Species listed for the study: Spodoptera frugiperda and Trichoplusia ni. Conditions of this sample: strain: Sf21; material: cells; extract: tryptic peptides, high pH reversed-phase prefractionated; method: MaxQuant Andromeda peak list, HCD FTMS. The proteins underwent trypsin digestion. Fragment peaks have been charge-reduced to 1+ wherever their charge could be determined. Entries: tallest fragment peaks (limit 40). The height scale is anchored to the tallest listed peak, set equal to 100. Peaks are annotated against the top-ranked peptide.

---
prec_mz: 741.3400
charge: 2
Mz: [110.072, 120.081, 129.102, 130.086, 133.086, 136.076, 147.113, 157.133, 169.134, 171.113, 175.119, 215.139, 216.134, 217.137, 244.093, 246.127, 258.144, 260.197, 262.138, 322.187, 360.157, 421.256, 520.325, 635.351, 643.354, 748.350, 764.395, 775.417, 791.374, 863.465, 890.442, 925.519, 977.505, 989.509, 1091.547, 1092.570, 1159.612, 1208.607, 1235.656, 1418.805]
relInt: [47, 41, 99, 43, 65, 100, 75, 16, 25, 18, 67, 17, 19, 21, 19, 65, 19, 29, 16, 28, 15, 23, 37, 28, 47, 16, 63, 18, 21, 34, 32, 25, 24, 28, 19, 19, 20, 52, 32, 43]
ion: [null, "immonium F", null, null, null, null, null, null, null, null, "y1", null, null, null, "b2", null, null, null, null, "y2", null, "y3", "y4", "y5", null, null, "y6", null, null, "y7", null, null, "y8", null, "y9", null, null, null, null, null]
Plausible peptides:
  ENM[Oxidation]NNVEDVVFR | firm, 99%
Monoisotopic mass: 1480.6616 Da
Error: +2.6 ppm
Matched intensity: 27%
Precursor neutral mass: 1480.665 Da
Order taken from the database: E1-N2